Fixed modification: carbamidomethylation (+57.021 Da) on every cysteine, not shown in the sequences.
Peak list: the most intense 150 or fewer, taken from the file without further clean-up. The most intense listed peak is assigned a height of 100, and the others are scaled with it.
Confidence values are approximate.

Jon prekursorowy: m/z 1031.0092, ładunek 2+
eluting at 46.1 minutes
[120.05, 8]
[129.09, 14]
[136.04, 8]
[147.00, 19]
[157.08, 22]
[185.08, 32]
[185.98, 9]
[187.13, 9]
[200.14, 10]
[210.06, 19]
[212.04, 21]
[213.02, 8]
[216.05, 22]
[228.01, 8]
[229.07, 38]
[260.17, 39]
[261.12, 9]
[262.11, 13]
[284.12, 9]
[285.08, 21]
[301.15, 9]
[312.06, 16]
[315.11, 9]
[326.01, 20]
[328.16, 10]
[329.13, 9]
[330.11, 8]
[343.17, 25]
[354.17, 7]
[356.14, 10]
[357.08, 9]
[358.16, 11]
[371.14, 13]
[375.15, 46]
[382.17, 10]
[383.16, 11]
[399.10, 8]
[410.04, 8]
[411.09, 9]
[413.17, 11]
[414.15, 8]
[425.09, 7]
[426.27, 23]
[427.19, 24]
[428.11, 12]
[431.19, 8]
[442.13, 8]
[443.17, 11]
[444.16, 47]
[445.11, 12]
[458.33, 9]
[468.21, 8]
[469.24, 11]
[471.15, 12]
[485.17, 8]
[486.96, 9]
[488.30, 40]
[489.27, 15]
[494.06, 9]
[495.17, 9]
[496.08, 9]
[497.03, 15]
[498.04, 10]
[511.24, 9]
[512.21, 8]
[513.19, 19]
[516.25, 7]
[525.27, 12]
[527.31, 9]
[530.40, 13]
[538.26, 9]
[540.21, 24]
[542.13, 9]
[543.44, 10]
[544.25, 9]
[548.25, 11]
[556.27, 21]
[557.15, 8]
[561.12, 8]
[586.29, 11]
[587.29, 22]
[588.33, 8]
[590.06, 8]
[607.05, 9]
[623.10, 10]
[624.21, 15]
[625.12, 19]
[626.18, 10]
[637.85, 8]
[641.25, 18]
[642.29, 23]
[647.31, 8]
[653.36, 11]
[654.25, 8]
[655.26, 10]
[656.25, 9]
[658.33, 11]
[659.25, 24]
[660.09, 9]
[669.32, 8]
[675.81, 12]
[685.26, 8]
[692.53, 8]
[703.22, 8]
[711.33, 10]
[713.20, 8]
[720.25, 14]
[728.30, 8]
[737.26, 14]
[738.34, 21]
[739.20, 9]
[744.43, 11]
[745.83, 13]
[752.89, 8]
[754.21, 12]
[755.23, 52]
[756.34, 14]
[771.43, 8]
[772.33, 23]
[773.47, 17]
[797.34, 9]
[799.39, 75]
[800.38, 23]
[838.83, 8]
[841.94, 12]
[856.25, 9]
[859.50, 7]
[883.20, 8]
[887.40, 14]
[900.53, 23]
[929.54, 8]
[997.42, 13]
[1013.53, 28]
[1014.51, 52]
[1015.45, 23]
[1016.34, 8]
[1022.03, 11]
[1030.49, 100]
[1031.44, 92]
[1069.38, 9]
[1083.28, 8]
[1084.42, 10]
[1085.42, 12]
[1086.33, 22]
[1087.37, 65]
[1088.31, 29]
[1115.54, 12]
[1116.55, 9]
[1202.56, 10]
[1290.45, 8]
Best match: NNNTSQISSTNTPDVIDLK
Assignment confidence: 0.99
Other contenders: none in contention
Mods: none
Monoisotopic mass: 2060.0022 Da
Precursor mass error: +0.8 ppm
Matched intensity: 35%
Backbone bonds with an ion: 15 of 18
Taxon: Saccharomyces cerevisiae
Precursor neutral mass: 2060.004 Da
Order taken from the database: S5-Q6, P13-D14
Explained peaks: y1-H2O 129.09, y1 147.00, b2-NH3 212.04, b2 229.07, y2 260.17, a3 315.11, b3-NH3 326.01, b3 343.17, y3-NH3 358.16, y3 375.15, b4-NH3 427.19, b4 444.16, b4 M+1 445.11, y4 488.30, y4 M+1 489.27, b5-H2O 513.19, y5 587.29, y5 M+1 588.33, b6-H2O 641.25, b6-NH3 642.29, b6 659.25, b6 M+1 660.09, b7-NH3 755.23, b7-NH3 M+1 756.34, b7 772.33, y7 799.39, y7 M+1 800.38, y8 900.53, y9 1014.51, y9 M+1 1015.45, prec-H2O 2+ 1022.03, y10 1115.54, y10 M+1 1116.55, y11 1202.56

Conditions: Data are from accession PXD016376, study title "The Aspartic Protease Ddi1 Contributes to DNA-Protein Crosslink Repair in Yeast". The material is from Saccharomyces cerevisiae. The study asks whether the conserved aspartic protease Ddi1 helps repair DNA-protein crosslinks in budding yeast. Chromatin from yeast lacking WSS1 and DDI1, complemented with either wild-type DDI1 or the protease-dead ddi1-D220A and treated with hydroxyurea, was compared by SILAC proteomics. Experimental condition: material: chromatin fraction. The peptides result from digestion with trypsin. Setup: Orbitrap Fusion, HCD. Low-resolution MS/MS; allow 0.5 m/z on fragment masses.